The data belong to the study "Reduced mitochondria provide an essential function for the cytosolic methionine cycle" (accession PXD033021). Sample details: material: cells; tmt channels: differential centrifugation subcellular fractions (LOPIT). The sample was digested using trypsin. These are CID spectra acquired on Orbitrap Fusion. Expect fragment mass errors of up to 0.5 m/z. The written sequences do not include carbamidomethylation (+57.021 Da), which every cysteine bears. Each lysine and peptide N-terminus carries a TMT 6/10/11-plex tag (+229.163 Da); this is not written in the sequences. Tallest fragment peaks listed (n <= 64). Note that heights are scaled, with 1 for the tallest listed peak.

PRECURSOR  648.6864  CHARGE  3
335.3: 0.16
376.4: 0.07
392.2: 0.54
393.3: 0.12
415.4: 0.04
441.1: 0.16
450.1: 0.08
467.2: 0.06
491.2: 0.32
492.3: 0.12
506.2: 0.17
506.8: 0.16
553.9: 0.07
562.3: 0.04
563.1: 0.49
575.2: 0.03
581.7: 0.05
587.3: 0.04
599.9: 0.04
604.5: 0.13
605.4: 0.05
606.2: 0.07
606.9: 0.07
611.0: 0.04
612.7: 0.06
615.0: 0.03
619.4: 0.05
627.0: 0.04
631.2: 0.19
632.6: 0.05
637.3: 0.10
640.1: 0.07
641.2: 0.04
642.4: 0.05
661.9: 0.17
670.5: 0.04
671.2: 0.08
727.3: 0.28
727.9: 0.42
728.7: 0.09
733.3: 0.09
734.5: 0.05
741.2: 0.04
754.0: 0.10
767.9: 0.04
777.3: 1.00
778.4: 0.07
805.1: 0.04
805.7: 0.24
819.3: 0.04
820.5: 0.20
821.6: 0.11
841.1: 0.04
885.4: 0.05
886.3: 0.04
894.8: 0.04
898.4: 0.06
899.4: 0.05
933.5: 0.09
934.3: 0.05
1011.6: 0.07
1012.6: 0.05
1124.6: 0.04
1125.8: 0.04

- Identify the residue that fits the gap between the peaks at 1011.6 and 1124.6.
  A difference of 113.0 is observed; it matches leucine or isoleucine (L/I), residue mass 113.1.

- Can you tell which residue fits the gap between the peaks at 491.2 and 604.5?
  A residue mass of 113.1, that of leucine or isoleucine (L/I), matches the observed gap of 113.3.

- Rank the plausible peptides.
  ANPELSGLISEIVGCR (99%)

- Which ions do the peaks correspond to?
  335.3 y2 | 392.2 y3 | 491.2 y4 | 604.5 y5 | 733.3 y6 | 820.5 y7 | 933.5 y8 | 415.4 b2 | 898.4 b7 | 1011.6 b8 | 506.2 b8(2+) | 1124.6 b9 | 563.1 b9(2+) | 727.3 b12(2+) | 777.3 b13(2+) | 805.7 b14(2+) | 661.9 b11-H2O(2+) | 393.3 y3 iso1 | 492.3 y4 iso1 | 605.4 y5 iso1 | 821.6 y7 iso1 | 934.3 y8 iso1 | 1012.6 b8 iso1

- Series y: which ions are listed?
  y2, y3, y4, y5, y6, y7 and y8.